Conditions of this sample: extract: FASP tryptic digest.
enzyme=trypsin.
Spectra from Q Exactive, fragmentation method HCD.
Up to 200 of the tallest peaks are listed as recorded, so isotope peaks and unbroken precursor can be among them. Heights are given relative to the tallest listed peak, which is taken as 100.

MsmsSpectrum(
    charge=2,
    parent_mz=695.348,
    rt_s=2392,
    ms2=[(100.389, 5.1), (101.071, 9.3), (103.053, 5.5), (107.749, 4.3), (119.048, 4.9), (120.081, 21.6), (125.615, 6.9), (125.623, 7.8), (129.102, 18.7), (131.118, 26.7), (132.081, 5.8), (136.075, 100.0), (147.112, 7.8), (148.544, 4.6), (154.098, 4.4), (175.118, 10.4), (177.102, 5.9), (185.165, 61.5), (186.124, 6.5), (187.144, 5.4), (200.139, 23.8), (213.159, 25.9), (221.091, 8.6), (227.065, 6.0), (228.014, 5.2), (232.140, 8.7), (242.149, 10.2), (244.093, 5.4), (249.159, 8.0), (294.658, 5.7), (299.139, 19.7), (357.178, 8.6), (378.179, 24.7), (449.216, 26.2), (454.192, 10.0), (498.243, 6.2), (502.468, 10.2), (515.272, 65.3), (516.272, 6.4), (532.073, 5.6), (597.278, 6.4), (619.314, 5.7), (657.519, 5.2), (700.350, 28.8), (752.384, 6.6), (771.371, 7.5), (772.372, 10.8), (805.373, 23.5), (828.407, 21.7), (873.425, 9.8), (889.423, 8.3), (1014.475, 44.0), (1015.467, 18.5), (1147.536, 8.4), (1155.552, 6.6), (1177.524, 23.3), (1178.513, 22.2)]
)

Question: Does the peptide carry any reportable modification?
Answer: No, none.

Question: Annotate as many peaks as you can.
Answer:
| m/z | ion |
|---|---|
| 175.118 | y1 |
| 232.140 | y2 |
| 515.272 | y4 |
| 700.350 | y6 |
| 828.407 | y7 |
| 1014.475 | y9 |
| 1177.524 | y10 |
| 213.159 | b2 |
| 498.243 | y4-NH3 |
| 185.165 | a2 |
| 221.091 | int(YG) |
| 101.071 | imm. Q |
| 136.075 | imm. Y |
| 516.272 | y4+i |

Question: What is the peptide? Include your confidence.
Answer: VLYGEQGQPWGR - 99%

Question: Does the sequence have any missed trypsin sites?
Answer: Zero missed sites.

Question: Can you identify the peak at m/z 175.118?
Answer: The annotation at m/z 175.118 is y1, which stands for the last residue (R), charge 1+.

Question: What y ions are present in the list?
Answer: y1, y2, y4, y6, y7, y9 and y10.

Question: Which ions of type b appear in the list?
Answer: b2.